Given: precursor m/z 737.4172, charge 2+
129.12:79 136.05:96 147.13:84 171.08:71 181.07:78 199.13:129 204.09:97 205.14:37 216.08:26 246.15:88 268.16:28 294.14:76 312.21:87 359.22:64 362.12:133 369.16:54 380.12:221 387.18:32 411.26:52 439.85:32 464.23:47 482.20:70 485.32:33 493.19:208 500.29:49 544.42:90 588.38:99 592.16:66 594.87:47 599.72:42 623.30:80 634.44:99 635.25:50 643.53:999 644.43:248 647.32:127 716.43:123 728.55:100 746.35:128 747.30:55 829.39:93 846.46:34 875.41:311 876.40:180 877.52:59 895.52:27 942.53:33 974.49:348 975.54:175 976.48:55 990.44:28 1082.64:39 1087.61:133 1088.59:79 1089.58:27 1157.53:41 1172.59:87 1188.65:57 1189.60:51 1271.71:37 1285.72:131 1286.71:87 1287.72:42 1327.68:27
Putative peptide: STPTLVEVSRSLGK, secure
Molecular formula: C63H112N18O22
Calculated monoisotopic mass: 1472.8199 Da
Error: -0.0 ppm
Intensity explained: 59%
Bond coverage: 10 of 13
Species: Bos taurus
Measured neutral mass: 1472.820 Da
Order not shown by the fragments: S1-T2, S9-S11
Identified fragments: y1-H2O (129.12) | y1 (147.13) | b2-H2O (171.08) | y2 (204.09) | b3-H2O (268.16) | a4 (359.22) | b4-H2O (369.16) | b5-H2O (482.20) | b5 (500.29) | y10++ (544.42) | y11++ (594.87) | y12-H2O++ (634.44) | y12++ (643.53) | y6 (647.32) | precursor-H2O++ (728.55) | y7 (746.35) | y7 iso1 (747.30) | y8 (875.41) | y8 iso1 (876.40) | y9 (974.49) | y9 iso1 (975.54) | y10 (1087.61) | y10 iso1 (1088.59) | b11 (1157.53) | y11 (1188.65) | y11 iso1 (1189.60) | y12 (1285.72) | y12 iso1 (1286.71) | b13 (1327.68)

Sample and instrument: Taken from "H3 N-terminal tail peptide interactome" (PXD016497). Taxonomy: Xenopus laevis. Peptides were generated by digestion with trypsin. Fragment spectra were generated by HCD and measured on Orbitrap Fusion. Fragments were measured at unit resolution, so match them within 0.5 m/z.